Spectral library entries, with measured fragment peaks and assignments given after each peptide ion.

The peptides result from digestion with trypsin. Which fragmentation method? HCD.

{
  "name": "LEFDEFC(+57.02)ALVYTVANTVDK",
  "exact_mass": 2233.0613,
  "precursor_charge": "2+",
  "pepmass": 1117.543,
  "mz_array": [168.471, 183.115, 215.139, 243.135, 245.076, 263.102, 346.180, 374.135, 392.146, 434.304, 458.267, 539.568, 559.274, 576.300, 634.273, 647.340, 736.318, 746.403, 847.456, 848.878, 918.856, 1010.520, 1024.785, 1109.576, 1110.596, 1222.654, 1293.712, 1450.864, 1453.746, 1455.765, 1478.299, 1600.831, 1704.830, 2137.614, 2182.041],
  "intensity_array": [9, 10, 22, 55, 16, 23, 18, 27, 49, 15, 14, 17, 19, 40, 21, 37, 20, 35, 33, 16, 16, 100, 17, 81, 42, 30, 36, 20, 57, 22, 23, 26, 20, 20, 21],
  "annotation": ["", "", "a2", "b2", "internal DE", "internal FD", "", "internal EFD-H2O", "internal EFD", "", "", "", "y5-NH3", "y5", "b5", "y6", "", "y7", "y8", "", "", "y9", "", "y10", "", "y11", "y12", "", "y13", "", "", "y14", "", "", ""]
}
P(correct): 99%

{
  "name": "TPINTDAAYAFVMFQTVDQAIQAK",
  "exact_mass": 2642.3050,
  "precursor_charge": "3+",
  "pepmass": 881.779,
  "mz_array": [183.150, 185.801, 188.557, 206.667, 211.145, 215.140, 215.758, 218.151, 229.118, 243.134, 276.136, 314.421, 329.180, 346.210, 374.212, 377.183, 459.295, 509.748, 530.330, 541.256, 567.276, 784.385, 834.472, 872.484, 947.450, 971.549, 973.527, 974.557, 1000.111, 1018.487, 1020.488, 1038.560, 1067.507, 1101.589, 1165.560, 1248.662, 1337.569],
  "intensity_array": [34, 15, 14, 18, 30, 38, 17, 22, 22, 42, 20, 19, 41, 39, 23, 24, 29, 49, 24, 27, 22, 28, 24, 36, 37, 22, 56, 31, 25, 100, 31, 32, 31, 44, 59, 36, 27],
  "annotation": ["internal PI-CO", "", "", "", "internal PI", "", "", "y2", "", "", "internal FQ", "", "y3-NH3", "y3", "", "internal FQT", "y4", "", "y5", "", "", "b8", "", "y8", "b9", "", "y9", "", "", "b10", "", "", "", "y10", "b11", "y11", ""]
}
P(correct): 98%

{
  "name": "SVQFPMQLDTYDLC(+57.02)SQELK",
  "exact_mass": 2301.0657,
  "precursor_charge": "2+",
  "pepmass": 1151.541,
  "mz_array": [159.113, 163.060, 168.066, 175.119, 186.076, 187.108, 187.144, 201.106, 204.087, 228.134, 229.101, 230.077, 248.139, 260.198, 276.134, 315.131, 315.166, 357.159, 366.140, 462.238, 470.244, 577.319, 585.271, 604.331, 628.225, 645.249, 657.366, 764.360, 856.338, 877.447, 920.926, 942.503, 964.412, 992.472, 994.477, 994.963, 1094.573, 1138.629, 1155.534, 1241.620, 1256.587, 1257.594, 1308.743, 1309.724, 1312.659, 1365.713, 1371.611, 1379.780, 1401.791, 1427.699, 1466.773, 1467.802, 1484.706, 1494.748, 1497.743, 1542.916, 1568.784, 1612.760, 1613.752, 1697.826, 1796.885, 1840.853, 1867.934, 1987.939],
  "intensity_array": [32, 14, 30, 8, 20, 33, 10, 11, 100, 10, 12, 8, 14, 13, 12, 10, 77, 42, 14, 14, 13, 10, 18, 19, 14, 15, 20, 18, 8, 22, 19, 56, 8, 19, 16, 17, 11, 49, 13, 9, 17, 18, 22, 18, 8, 10, 32, 10, 10, 8, 16, 14, 34, 11, 11, 15, 12, 10, 14, 19, 9, 61, 13, 9],
  "annotation": ["a2", "", "", "", "", "b2", "", "", "", "", "", "", "", "y2", "", "", "b3", "internal PMQ", "", "b4", "internal PMQL", "", "internal PMQLD", "y5", "", "", "", "y6", "", "y7", "y15²⁺", "", "", "y8", "y16²⁺", "", "", "", "y9", "", "y10", "y10 iso1", "", "", "", "", "y11", "", "", "", "", "", "y12", "", "", "", "", "y13", "y13 iso1", "", "", "y15", "", "y16"]
}
P(correct): 99%

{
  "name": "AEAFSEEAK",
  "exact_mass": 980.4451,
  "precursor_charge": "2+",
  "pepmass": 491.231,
  "mz_array": [70.029, 70.066, 72.082, 74.061, 84.045, 84.081, 86.097, 87.056, 88.040, 101.071, 102.055, 104.054, 110.072, 120.081, 129.102, 130.087, 136.076, 138.066, 141.066, 147.113, 155.082, 159.077, 173.092, 175.119, 181.109, 186.088, 187.072, 189.086, 191.118, 199.071, 201.087, 201.123, 207.113, 209.104, 217.082, 218.150, 219.113, 220.119, 221.105, 239.115, 247.109, 248.114, 249.099, 260.197, 267.109, 272.125, 288.204, 329.184, 346.126, 347.192, 362.182, 437.215, 483.258, 509.277, 517.299, 536.283, 563.266, 605.313, 633.323, 710.337, 718.395, 774.433, 781.374, 845.480],
  "intensity_array": [17, 28, 47, 9, 28, 51, 46, 6, 11, 14, 44, 6, 100, 51, 64, 32, 19, 6, 19, 65, 27, 15, 90, 13, 14, 9, 10, 6, 11, 6, 83, 6, 9, 27, 11, 36, 7, 7, 13, 6, 8, 9, 33, 6, 16, 13, 20, 7, 7, 10, 8, 10, 13, 6, 6, 7, 29, 12, 7, 18, 10, 7, 41, 6],
  "annotation": ["", "", "", "", "imm. E-H2O", "imm. K-NH3", "", "", "", "", "imm. E", "", "", "imm. F", "y1-H2O", "y1-NH3", "", "", "", "y1", "", "", "a2", "", "", "", "", "", "", "", "b2", "y2-NH3", "", "", "", "y2", "", "", "", "", "", "", "", "", "", "b3", "", "y3-H2O", "internal SEE", "y3", "", "", "", "", "", "", "y5", "", "", "y6", "", "", "y7", ""]
}
P(correct): 99%